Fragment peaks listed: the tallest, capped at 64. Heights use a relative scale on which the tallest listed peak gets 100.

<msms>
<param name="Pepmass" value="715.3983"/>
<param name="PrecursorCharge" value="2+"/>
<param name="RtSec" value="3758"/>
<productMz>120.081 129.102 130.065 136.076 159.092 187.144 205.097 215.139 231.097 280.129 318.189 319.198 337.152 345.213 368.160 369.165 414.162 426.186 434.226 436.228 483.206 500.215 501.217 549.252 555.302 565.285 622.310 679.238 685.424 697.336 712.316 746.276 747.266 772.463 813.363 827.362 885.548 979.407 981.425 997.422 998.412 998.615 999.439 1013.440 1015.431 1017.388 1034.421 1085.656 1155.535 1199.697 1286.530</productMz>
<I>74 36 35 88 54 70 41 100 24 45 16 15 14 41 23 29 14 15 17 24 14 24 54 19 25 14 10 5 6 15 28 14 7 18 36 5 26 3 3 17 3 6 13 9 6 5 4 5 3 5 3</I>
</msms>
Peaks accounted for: y3 345.213, y6 685.424, y7 772.463, y8 885.548, y9 998.615, y10 1085.656, y11 1199.697, b2 231.097, y1-H2O 129.102, b4-H2O 414.162
Peptide: TENSILSLQVPTK
Match confidence: 90%
PTMs: none | Monoisotopic mass: 1428.7824 Da | Precursor mass error: -0.3 ppm | Share of listed intensity explained: 15% | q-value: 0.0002 | Protein: RNA-binding protein, putative (PF3D7_0716000, Q8IBU0) | Location: 880-892 | Species: Plasmodium falciparum | Stretches of unproven order: T1-E2, L8-V10, P11-K13

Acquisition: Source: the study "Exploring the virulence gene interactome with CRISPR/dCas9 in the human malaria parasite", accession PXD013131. The sample under study is from Plasmodium falciparum 3D7. For digestion, trypsin was used. The spectra come from Q Exactive HF-X, and fragmentation was by HCD.